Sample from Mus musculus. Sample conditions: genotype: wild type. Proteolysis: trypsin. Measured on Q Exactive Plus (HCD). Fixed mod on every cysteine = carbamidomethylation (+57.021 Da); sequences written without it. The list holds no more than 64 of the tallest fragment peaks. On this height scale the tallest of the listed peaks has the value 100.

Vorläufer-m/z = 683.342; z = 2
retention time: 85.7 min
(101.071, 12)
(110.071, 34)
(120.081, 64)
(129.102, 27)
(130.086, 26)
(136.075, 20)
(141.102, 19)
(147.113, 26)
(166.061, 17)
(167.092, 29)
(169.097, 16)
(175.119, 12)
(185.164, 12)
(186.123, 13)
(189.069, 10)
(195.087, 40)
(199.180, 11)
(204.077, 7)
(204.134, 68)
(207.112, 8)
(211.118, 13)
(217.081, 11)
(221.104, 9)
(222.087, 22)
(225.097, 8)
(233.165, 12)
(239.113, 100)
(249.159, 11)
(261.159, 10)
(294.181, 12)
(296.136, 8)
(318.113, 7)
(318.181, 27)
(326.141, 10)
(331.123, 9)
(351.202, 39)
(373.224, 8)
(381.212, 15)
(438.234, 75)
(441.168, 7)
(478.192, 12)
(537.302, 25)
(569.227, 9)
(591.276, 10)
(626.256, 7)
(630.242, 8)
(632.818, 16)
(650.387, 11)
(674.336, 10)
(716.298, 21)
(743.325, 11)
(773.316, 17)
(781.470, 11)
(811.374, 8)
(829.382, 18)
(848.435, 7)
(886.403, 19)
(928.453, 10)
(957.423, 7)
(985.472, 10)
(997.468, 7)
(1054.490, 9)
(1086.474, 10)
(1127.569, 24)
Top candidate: unassigned
Neutral mass: 1364.669 Da